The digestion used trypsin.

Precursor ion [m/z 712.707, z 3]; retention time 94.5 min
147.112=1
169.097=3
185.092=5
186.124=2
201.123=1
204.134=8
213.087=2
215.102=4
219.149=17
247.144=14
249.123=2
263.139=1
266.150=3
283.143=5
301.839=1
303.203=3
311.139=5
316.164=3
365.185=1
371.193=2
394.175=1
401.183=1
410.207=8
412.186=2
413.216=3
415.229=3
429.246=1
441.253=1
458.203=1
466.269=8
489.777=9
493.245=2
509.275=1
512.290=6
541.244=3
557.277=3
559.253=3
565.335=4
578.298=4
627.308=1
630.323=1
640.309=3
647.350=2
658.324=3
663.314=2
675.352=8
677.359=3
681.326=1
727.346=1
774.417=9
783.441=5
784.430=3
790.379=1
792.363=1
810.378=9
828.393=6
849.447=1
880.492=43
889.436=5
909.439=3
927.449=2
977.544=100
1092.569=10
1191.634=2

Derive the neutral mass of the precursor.
The m/z less the proton mass (1.00728), all multiplied by 3, is 2135.099 Da.

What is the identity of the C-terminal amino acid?
That is lysine (K).

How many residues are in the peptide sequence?
The peptide has 19 residues.

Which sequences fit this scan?
#1 VFYFTSTVVDPPAFVYVGK, near certain

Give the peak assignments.
147.112 -> y_1+ | 204.134 -> y_2+ | 303.203 -> y_3+ | 466.269 -> y_4+ | 565.335 -> y_5+ | 783.441 -> y_7+ | 880.492 -> y_8+ | 977.544 -> y_9+ | 1092.569 -> y_10+ | 1191.634 -> y_11+ | 247.144 -> b_2+ | 410.207 -> b_3+ | 557.277 -> b_4+ | 658.324 -> b_5+ | 186.124 -> y_2-H2O+ | 640.309 -> b_5-H2O+ | 727.346 -> b_6-H2O+ | 828.393 -> b_7-H2O+ | 219.149 -> a_2+ | 169.097 -> int(PA) | 185.092 -> int(DP-CO) | 201.123 -> int(TV) | 213.087 -> int(DP) | 215.102 -> int(VD) | 249.123 -> int(FT) | 263.139 -> int(VY) | 266.150 -> int(PPA) | 283.143 -> int(FY-CO) | 311.139 -> int(FY) | 316.164 -> int(PAF) | 394.175 -> int(YFT-H2O) | 412.186 -> int(YFT) | 413.216 -> int(PPAF) | 509.275 -> int(FVYV) | 512.290 -> int(PPAFV) | 559.253 -> int(FYFT) | 578.298 -> int(PAFVY) | 675.352 -> int(PPAFVY)